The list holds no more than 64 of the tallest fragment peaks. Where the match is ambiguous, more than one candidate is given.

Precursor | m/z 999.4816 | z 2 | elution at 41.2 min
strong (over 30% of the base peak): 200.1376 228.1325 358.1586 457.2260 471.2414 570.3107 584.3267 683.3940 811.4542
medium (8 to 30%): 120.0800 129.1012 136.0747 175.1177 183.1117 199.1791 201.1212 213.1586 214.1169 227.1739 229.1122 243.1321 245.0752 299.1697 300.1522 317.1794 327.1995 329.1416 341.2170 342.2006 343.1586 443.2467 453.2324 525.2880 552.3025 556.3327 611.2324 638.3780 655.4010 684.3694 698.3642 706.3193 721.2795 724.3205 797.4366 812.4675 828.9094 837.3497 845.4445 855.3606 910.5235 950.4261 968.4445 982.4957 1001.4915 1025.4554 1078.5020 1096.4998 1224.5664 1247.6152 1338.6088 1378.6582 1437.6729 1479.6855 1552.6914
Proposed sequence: EAEGSHIMLGAQNVDLNLS [0.99]
Mods: none
Monoisotopic mass: 1996.9524 Da
Precursor mass error: -1.9 ppm
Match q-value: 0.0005
Precursor neutral mass: 1996.949 Da
Marked peaks:
611.23: b6
724.32: b7
855.36: b8
968.44: b9
1025.46: b10
1096.50: b11
1224.57: b12
1338.61: b13
1437.67: b14
1552.69: b15
201.12: y2-H2O
706.32: b7-H2O
837.35: b8-H2O
950.43: b9-H2O
1078.50: b11-H2O

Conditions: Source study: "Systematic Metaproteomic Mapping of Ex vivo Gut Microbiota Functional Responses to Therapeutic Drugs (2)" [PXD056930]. The sample: organism: human gut metagenome; material: feces (ex vivo cultured gut microbiota). Enzymatic digestion was performed using trypsin. MS instrument: Orbitrap Exploris 480 | fragmentation: HCD.